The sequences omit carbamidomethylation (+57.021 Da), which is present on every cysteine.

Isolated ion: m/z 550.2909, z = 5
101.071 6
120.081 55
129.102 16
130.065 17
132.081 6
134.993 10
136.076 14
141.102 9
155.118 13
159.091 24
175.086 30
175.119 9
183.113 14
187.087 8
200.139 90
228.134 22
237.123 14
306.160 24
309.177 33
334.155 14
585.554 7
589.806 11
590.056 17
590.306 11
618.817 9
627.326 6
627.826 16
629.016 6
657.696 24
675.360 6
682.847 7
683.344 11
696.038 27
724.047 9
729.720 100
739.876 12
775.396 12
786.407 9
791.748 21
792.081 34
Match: NIFWTDSNLDRIEVAKLDGTQRR (90%)
Formula: C119H191N37O38
Bonds covered: 7 of 22
Organism: Homo sapiens
Measured neutral mass: 2746.418 Da
Stretches of unproven order: N1-I2, S7-D18, G19-R22
Fragment assignments: 175.119 [y1 +R], 309.177 [y5++], 657.696 [y17+++], 696.038 [y18+++ +D], 729.720 [y19+++ +T], 791.748 [y20+++ +W], 228.134 [b2 +NI], 200.139 [a2], 306.160 [FW-CO internal], 334.155 [FW internal], 101.071 [immonium Q], 120.081 [immonium F], 159.091 [immonium W], 792.081 [y20+++ isotope]

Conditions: Species sampled: Homo sapiens. Recorded for this sample: run type: fraction series; material: ureter tissue; clinical group: healthy; extract: whole tissue protein extract, OFFGel isoelectric focusing prefractionation, tryptic digest; method: Q Exactive, 120 min reversed-phase gradient, DDA; fraction: OFFGel fraction 4. The sample was digested using trypsin. Peptides were fragmented with HCD.